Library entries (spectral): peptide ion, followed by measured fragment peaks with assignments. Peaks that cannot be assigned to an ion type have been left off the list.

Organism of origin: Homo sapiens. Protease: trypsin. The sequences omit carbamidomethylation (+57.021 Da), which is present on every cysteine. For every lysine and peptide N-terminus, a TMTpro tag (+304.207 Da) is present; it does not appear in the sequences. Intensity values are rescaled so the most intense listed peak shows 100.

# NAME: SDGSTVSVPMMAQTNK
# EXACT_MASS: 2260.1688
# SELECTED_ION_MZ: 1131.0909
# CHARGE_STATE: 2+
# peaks
[305.213, 44] intact tag
[392.245, 16] b1
[451.319, 41] y1
[507.272, 59] b2
[565.363, 18] y2
[623.332, 22] a4
[651.326, 48] b4
[666.409, 26] y3
[752.373, 91] b5
[794.469, 30] y4
[851.440, 59] b6
[865.507, 29] y5
[920.462, 81] b7-H2O
[938.472, 100] b7
[1009.543, 18] a8
[1010.544, 22] a8 isotope
[1019.529, 57] b8-H2O
[1037.542, 30] b8
[1038.543, 32] b8 isotope
[1224.637, 48] y8
END
Probability correct: 99%

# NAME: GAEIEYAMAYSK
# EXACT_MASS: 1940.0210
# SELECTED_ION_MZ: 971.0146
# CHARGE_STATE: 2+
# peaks
[305.213, 35] intact tag
[362.235, 27] b1
[405.276, 10] a2
[433.272, 32] b2
[451.319, 49] y1
[534.320, 20] a3
[538.351, 30] y2
[562.314, 100] b3
[647.402, 12] a4
[675.399, 29] b4
[701.413, 25] y3
[772.449, 16] y4
[790.398, 14] y11++
[804.440, 67] b5
[903.492, 18] y5
[939.507, 15] a6
[967.503, 35] b6
[968.507, 38] b6 isotope
[974.526, 11] y6
[1038.540, 54] b7
[1039.543, 64] b7 isotope
[1169.581, 16] b8
END
Probability correct: 99%

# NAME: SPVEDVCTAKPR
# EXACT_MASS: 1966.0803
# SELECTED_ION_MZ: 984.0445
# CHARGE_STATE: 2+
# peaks
[175.118, 7] y1
[272.170, 10] y2
[305.213, 29] intact tag
[364.251, 23] a1
[392.245, 54] b1
[560.371, 4] a3
[588.367, 9] b3
[687.446, 9] y3-NH3
[765.424, 5] internal-CTAK
[775.509, 17] y4
[832.436, 18] b5
[876.555, 9] y5
[931.502, 6] b6
[1019.561, 9] y6-NH3
[1036.587, 15] y6
[1118.628, 9] y7-NH3
[1135.655, 100] y7
[1233.656, 10] y8-NH3
[1250.680, 27] y8
[1251.684, 32] y8 isotope
[1361.711, 5] y9-H2O
[1379.721, 19] y9
[1478.792, 6] y10
[1479.793, 7] y10 isotope
[1558.819, 6] y11-NH3
[1559.824, 7] y11-NH3 isotope
[1575.843, 67] y11
[1576.846, 99] y11 isotope
END
Probability correct: 99%